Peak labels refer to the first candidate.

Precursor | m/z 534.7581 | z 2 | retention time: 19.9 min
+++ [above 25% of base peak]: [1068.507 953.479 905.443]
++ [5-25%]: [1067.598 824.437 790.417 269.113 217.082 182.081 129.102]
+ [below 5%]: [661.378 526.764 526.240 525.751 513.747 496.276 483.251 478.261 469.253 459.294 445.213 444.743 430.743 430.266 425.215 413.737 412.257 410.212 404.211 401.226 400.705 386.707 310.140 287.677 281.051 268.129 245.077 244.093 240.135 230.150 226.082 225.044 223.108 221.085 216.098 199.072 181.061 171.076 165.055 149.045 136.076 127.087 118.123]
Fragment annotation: 182.081 y_1 | 269.113 y_2 | 425.215 y_3 | 824.437 y_7 | 953.479 y_8 | 245.077 b_2 | 400.705 b_7++ | 404.211 y_7-NH3++ | 217.082 a_2 | 525.751 p-H2O++ | 526.240 p-NH3++ | 1068.507 p | 136.076 imm Y
Top hit: DESGVRRSY
ID confidence: 99%
PTMs: none | Elemental formula: C43H69N15O17 | Calculated mass: 1067.4996 Da | Explained intensity: 55% | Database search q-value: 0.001 | Taxon: Homo sapiens | Neutral mass: 1067.502 Da | Order taken from the database: S3-R6

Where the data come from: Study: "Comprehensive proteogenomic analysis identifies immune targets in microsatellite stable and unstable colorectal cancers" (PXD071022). The origin of the sample is Homo sapiens. Sample details: material: primary tumor tissue (large intestine); clinical group: colorectal adenocarcinoma; extract: HLA class I peptides (W6/32 immunoprecipitation). The workflow contained no protease digestion step. Instrument | Orbitrap Ascend.